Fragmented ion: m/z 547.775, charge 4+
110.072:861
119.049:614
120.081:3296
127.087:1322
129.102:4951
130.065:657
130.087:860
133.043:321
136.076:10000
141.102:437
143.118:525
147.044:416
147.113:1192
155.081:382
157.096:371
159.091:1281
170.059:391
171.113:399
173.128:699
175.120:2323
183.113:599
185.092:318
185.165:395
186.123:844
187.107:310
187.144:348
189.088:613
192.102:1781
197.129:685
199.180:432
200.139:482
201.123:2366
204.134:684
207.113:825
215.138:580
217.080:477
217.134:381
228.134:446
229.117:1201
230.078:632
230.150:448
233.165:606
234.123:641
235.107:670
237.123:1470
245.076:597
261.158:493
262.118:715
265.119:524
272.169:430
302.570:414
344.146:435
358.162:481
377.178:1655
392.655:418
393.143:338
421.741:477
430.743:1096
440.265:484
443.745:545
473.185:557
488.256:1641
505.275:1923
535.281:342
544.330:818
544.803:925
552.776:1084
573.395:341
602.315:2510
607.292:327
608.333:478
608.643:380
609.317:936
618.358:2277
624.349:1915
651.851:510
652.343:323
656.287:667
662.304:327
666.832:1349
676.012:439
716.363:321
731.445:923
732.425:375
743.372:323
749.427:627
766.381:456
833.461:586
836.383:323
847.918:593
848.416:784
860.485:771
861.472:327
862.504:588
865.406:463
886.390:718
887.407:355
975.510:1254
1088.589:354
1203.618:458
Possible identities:
- YTTKYDNVDLDEILKSDR, 99%
Chemical formula: C95H150N24O35; Calculated mass: 2187.0695 Da; Bonds covered: 13 of 17; Protein match: Chemosensory protein CSP9 mRNA (GEV33_003106, A0A0C5DMM7); Protein positions: 24-41; Species: Tenebrio molitor; Order not fixed by the main ion series: Y1-T2, T3-K4, D6-N7, S16-D17
Annotation:
- imm(Y), 136.076
- y1, 175.120
- a2, 237.123
- b2, 265.119
- DLD internal, 344.146
- LDE internal, 358.162
- y3, 377.178
- YDN internal, 393.143
- y7-H2O(2+), 421.741
- y7(2+), 430.743
- DLDE internal, 473.185
- y8(2+), 488.256
- y4, 505.275
- y9(2+), 544.803
- y10(2+), 602.315
- b10(2+), 607.292
- y5, 618.358
- y11(2+), 651.851
- b11-NH3(2+), 656.287
- y6, 731.445
- y13(2+), 766.381
- y14(2+), 847.918
- y14(2+) 13C, 848.416
- y7, 860.485
- b7, 886.390
- y8, 975.510
- y9, 1088.589
- y10, 1203.618

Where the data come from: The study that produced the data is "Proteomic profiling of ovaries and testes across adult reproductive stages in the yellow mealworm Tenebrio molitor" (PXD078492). Source organism: Tenebrio molitor. Experimental condition: material: ovary; time: 1 days post-eclosion. enzyme=trypsin. Peptides were fragmented with HCD and the spectra were recorded on Q Exactive HF.